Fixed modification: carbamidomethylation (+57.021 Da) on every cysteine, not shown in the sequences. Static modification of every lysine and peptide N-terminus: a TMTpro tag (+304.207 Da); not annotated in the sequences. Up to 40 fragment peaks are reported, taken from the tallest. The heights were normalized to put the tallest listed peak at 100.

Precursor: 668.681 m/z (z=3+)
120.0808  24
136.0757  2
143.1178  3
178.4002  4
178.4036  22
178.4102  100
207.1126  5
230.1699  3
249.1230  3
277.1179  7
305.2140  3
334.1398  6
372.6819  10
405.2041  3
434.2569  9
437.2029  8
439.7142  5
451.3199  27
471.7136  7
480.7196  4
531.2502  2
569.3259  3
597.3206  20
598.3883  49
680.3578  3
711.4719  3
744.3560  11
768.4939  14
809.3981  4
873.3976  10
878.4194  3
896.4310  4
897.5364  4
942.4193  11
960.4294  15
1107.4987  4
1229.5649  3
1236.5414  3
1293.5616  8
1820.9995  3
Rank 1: EYM[Oxidation]ESFEGIFK, 99%
Modified residues: oxidation on M3
Molecular formula: C80[13C]14H140N14[15N]4O27S
Calculated mass: 2003.0207 Da
Explained intensity: 58%
Backbone bonds with an ion: 10 of 10
From protein: Pre-mRNA-splicing factor CWC22 homolog (CWC22, Q9HCG8)
Position in protein: 520-530
Organism: Homo sapiens
Order not shown by the fragments: none
Annotated peaks: 120.08 F immonium; 136.08 Y immonium; 249.12 int. FE-CO; 277.12 int. FE; 305.21 intact tag; 334.14 int. FEG; 434.26 b1; 451.32 y1; 569.33 a2; 597.32 b2; 598.39 y2; 680.36 b3-CH4SO; 711.47 y3; 744.36 b3; 768.49 y4; 809.40 b4-CH4SO; 873.40 b4; 896.43 b5-CH4SO; 897.54 y5; 942.42 b5-H2O; 960.43 b5; 1107.50 b6; 1229.56 b8-CH4SO; 1236.54 b7; 1293.56 b8

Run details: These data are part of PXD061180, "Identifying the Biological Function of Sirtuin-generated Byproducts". The material is from Homo sapiens. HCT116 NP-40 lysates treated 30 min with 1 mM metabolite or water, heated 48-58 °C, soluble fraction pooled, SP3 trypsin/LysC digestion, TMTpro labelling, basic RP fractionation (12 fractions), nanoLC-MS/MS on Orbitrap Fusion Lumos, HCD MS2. The sample: strain: HCT116; material: cell lysate; extract: soluble fraction after 48-58 °C heat gradient; multiplexed treatments: water control, O-acetyl-ADP-ribose, ADP-ribose, nicotinamide, NAD, AMP (1 mM each). Digestion protease: trypsin. Spectra were recorded on Orbitrap Fusion Lumos using HCD fragmentation.